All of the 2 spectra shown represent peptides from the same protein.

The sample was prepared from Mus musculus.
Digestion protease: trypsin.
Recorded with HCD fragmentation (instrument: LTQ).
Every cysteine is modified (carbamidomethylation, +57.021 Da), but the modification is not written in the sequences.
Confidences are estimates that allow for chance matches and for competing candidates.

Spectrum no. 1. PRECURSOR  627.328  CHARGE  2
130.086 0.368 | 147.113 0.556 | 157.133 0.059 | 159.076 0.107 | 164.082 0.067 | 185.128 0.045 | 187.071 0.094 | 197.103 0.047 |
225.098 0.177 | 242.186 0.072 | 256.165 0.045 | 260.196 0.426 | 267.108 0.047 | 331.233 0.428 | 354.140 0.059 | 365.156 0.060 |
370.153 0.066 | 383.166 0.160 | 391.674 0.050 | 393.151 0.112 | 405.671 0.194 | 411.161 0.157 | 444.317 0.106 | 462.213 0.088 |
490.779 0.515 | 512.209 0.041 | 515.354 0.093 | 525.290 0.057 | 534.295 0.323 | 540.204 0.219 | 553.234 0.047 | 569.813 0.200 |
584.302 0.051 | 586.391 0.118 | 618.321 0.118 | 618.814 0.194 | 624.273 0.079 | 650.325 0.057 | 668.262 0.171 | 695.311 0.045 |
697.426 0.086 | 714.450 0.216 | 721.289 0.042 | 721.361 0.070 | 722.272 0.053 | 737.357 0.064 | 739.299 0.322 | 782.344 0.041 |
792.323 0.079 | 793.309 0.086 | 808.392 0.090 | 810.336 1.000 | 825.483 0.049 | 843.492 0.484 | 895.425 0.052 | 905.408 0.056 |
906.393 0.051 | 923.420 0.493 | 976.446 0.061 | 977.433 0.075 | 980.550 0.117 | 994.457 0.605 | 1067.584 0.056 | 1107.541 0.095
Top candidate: N[+0.9840]ASHEQAAIALK, 99%
Peaks accounted for: 130.086 = y1-NH3, 147.113 = y1, 157.133 = internal AI-CO, 159.076 = a2, 185.128 = internal AI, 187.071 = b2, 197.103 = internal SH-CO, 225.098 = internal SH, 242.186 = y2-H2O, 256.165 = internal AAI, 260.196 = y2, 267.108 = internal HE, 331.233 = y3, 354.140 = internal SHE, 370.153 = b7++, 383.166 = a4, 393.151 = b4-H2O, 405.671 = b8++, 411.161 = b4, 444.317 = y4, 462.213 = b9++, 490.779 = y9++, 512.209 = a5, 515.354 = y5, 525.290 = y10-H2O++, 534.295 = y10++, 540.204 = b5, 569.813 = y11++, 586.391 = y6, 618.321 = precursor-H2O++, 618.814 = precursor-NH3++, 668.262 = b6, 697.426 = y7-NH3, 714.450 = y7, 721.289 = b7-H2O, 722.272 = b7-NH3, 739.299 = b7, 782.344 = a8, 792.323 = b8-H2O, 793.309 = b8-NH3, 810.336 = b8, 825.483 = y8-H2O, 843.492 = y8, 895.425 = a9, 905.408 = b9-H2O, 906.393 = b9-NH3, 923.420 = b9, 976.446 = b10-H2O, 977.433 = b10-NH3, 980.550 = y9, 994.457 = b10, 1067.584 = y10, 1107.541 = b11

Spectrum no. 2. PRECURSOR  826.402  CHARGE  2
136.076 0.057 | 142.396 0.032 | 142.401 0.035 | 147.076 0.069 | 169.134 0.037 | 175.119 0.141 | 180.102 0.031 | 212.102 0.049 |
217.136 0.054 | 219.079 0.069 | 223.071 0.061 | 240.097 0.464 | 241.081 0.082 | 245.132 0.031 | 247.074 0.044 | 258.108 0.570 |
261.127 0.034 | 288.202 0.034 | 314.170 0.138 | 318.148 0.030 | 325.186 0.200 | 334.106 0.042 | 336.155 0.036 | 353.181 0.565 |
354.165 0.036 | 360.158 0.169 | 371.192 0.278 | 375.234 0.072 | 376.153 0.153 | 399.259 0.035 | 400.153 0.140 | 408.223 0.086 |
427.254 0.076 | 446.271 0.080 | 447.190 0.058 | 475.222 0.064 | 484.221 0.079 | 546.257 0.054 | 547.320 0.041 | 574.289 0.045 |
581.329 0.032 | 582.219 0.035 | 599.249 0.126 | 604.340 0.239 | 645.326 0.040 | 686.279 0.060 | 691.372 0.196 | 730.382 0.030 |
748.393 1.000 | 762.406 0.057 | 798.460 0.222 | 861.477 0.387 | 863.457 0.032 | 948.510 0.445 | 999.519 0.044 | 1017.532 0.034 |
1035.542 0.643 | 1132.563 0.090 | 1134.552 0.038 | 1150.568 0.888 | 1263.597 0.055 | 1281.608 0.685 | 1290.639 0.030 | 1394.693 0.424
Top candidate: EQLMN[+0.9840]SSLGSGTASLR, 99%
Peaks accounted for: 175.119 = y1, 217.136 = internal LM-CO, 219.079 = internal MN[+0.9840]-CO, 240.097 = b2-H2O, 241.081 = b2-NH3, 245.132 = internal LM, 247.074 = internal MN[+0.9840], 258.108 = b2, 288.202 = y2, 334.106 = internal MN[+0.9840]S, 353.181 = b3-H2O, 354.165 = b3-NH3, 360.158 = internal LMN[+0.9840], 371.192 = b3, 375.234 = y3, 446.271 = y4, 447.190 = internal LMN[+0.9840]S, 484.221 = b4-H2O, 547.320 = y5, 599.249 = b5-H2O, 604.340 = y6, 686.279 = b6-H2O, 691.372 = y7, 730.382 = y8-H2O, 748.393 = y8, 861.477 = y9, 948.510 = y10, 1017.532 = y11-H2O, 1035.542 = y11, 1132.563 = y12-H2O, 1150.568 = y12, 1263.597 = y13-H2O, 1281.608 = y13, 1394.693 = y14

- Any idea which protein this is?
  Disks large homolog 4 (Dlg4, Q62108).

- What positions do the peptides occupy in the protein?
  NASHEQAAIALK (369-380), EQLMNSSLGSGTASLR (409-424).

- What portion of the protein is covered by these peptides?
  28 out of 724 residues (4%).